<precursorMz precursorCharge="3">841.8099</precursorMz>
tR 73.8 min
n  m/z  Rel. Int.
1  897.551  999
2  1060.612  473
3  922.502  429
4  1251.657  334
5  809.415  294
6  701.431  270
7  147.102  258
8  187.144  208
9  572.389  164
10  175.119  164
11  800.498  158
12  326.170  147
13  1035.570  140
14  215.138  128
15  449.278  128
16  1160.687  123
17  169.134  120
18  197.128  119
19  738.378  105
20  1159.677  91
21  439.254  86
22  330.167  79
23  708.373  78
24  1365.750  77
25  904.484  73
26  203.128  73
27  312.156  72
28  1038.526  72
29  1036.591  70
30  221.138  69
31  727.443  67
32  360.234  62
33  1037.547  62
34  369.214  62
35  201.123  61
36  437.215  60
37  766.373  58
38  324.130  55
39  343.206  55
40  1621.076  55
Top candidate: TLTAVHDAILTDLVYPVEIVGKR
Confidence: 99%
Chemical formula: C115H191N29O34
Calculated monoisotopic mass: 2522.4108 Da
Mass error: -1.2 ppm
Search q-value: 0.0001
Source protein: 40S ribosomal protein S7 (MMYC01_201837, A0A175WDV5)
Residues: 127-149
Organism: Madurella mycetomatis
Residues whose order the peaks leave open: T1-L2, T3-D7, T11-D12, I19-V20, G21-K22
Marked peaks:
y1: 175.119
y3: 360.234
y5: 572.389
y6: 701.431
y7: 800.498
y8: 897.551
y8(2+): 449.278
y9: 1060.612
y10: 1159.677
b2: 215.138
b7: 738.378
b8: 809.415
b9: 922.502
b10: 1035.570
b12: 1251.657
y3-NH3: 343.206
b2-H2O: 197.128
b4-H2O: 369.214
b9-H2O: 904.484
a2: 187.144
internal LTD-H2O: 312.156
internal HDA: 324.130
internal PVE: 326.170
internal LTD: 330.167
internal HDAI: 437.215
internal PVEI: 439.254
y10 M+1: 1160.687

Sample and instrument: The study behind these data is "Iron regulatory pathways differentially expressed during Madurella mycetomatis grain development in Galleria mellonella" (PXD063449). The analysed material came from Madurella mycetomatis. Sample details: strain: MM55; material: mycelia; treatment: iron limitation; time: 7 days; medium: iron-deplete yeast nitrogen base with glucose and glutamine, pH 6.5; extract: SDS lysate, FASP tryptic digest. Proteins were digested with trypsin. Instrument used: Q Exactive. Fragmentation used: HCD.